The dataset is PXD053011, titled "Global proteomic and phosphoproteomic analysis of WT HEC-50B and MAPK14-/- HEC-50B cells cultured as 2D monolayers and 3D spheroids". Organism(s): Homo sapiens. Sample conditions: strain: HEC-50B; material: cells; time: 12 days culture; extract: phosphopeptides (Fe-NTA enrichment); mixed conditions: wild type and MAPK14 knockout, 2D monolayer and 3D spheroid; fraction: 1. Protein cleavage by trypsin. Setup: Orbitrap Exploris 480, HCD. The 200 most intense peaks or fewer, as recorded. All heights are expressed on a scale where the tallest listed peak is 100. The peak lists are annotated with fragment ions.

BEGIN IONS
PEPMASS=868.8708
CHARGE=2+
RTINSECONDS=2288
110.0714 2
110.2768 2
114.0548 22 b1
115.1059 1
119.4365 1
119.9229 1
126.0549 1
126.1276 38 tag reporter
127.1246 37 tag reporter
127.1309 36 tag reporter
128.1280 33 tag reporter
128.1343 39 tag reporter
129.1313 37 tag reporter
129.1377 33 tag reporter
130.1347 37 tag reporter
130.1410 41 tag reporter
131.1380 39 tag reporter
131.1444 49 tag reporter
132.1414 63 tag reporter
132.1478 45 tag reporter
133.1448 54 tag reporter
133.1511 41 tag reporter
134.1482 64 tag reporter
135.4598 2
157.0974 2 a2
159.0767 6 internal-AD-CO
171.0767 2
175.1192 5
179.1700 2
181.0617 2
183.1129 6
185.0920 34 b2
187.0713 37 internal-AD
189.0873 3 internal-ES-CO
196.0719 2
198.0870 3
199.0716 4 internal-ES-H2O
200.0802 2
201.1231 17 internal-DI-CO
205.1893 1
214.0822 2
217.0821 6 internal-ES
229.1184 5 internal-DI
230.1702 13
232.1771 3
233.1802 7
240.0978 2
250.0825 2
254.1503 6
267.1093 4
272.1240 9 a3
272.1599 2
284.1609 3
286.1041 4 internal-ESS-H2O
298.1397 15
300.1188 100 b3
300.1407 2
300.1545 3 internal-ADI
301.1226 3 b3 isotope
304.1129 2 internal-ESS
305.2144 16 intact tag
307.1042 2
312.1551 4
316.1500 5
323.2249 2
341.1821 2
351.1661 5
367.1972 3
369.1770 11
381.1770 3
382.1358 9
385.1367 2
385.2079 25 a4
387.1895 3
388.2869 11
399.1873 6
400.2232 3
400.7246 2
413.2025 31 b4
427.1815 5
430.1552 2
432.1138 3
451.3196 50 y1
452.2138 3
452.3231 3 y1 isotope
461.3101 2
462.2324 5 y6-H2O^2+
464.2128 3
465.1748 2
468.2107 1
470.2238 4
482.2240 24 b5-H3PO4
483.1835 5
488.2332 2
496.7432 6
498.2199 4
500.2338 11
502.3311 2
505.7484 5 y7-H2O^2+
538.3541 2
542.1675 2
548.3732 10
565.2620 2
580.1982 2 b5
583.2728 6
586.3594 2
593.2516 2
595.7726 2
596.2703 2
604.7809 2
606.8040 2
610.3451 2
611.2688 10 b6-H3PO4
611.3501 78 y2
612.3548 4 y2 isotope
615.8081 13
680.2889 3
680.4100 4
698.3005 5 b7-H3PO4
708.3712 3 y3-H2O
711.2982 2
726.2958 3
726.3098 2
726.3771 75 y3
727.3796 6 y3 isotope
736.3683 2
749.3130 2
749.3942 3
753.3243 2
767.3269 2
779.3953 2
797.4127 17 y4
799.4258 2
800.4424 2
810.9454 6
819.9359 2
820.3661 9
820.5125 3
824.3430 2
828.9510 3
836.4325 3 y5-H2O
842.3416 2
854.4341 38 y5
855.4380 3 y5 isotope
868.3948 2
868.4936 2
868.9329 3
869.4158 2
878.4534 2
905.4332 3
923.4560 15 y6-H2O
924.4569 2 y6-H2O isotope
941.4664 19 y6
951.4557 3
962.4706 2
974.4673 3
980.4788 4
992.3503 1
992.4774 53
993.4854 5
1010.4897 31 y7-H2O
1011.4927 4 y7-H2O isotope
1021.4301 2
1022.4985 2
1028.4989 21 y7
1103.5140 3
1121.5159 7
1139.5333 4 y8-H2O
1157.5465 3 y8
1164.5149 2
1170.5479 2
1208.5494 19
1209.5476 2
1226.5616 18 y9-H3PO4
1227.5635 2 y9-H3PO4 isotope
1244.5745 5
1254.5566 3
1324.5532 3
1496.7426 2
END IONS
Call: (ac)-AADIS(ph)ESSGADC(cam)K(tmtpro) (confidence 50%); or (ac)-AADISESS(ph)GADC(cam)K(tmtpro) (confidence 35%); or (ac)-AADISES(ph)SGADC(cam)K(tmtpro) (confidence 10%)
These differ only in where the modification sits.
Protein match: Density-regulated protein (DENR, O43583)
Protein positions: 2-14
Taxon: Homo sapiens
Precursor neutral mass: 1735.727 Da